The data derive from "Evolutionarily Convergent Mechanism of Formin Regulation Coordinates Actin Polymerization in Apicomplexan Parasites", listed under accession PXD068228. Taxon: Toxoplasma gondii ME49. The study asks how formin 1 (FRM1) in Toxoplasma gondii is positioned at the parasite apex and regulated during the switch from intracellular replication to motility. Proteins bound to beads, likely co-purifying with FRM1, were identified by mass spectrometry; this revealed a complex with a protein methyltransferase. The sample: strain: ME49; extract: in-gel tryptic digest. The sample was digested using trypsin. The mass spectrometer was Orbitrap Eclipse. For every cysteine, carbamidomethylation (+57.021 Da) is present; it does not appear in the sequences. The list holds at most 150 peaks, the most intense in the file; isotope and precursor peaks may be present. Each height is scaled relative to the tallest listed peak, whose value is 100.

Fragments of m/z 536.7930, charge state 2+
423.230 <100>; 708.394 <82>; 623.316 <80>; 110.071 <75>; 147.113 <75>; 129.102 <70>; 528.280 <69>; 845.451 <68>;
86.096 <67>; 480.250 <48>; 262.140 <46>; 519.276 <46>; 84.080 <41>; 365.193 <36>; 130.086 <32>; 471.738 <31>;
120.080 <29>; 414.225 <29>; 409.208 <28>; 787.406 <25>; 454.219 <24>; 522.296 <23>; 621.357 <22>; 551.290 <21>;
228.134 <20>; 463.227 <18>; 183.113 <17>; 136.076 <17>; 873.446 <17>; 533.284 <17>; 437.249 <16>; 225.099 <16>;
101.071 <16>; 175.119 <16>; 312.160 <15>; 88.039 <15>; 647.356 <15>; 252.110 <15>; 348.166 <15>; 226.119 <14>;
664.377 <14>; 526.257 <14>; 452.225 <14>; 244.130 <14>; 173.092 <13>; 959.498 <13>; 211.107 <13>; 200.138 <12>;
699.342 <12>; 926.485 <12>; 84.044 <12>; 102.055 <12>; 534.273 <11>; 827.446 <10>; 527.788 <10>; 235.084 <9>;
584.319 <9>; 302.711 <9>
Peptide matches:
- LNHSVLFDK (99%)
PTMs: none
Intensity explained: 74%
Bond coverage: 8 of 8
Protein match: 40S ribosomal protein S25 (RPS25, S8GAY1)
Protein's organism: Toxoplasma gondii
Precursor neutral mass: 1071.571 Da
Residues the ladder does not order: none
Ions assigned:
immonium K-17: 84.08
immonium L/I: 86.10
immonium D: 88.04
immonium H: 110.07
immonium F: 120.08
y1-18: 129.10
y1-17: 130.09
y1: 147.11
a2: 200.14
b2-17: 211.11
HS internal: 225.10
b2: 228.13
y2-18: 244.13
NH internal: 252.11
y2: 262.14
b3-17: 348.17
b3: 365.19
y3: 409.21
y7-18(2+): 414.23
y7(2+): 423.23
HSVL internal: 437.25
b4: 452.23
y8-17(2+): 471.74
y8(2+): 480.25
y4: 522.30
prec-18(2+): 527.79
prec-17(2+): 528.28
b5-18: 533.28
b5: 551.29
y5: 621.36
b6-17: 647.36
b6: 664.38
y6: 708.39
y7-18: 827.45
y7: 845.45
y8: 959.50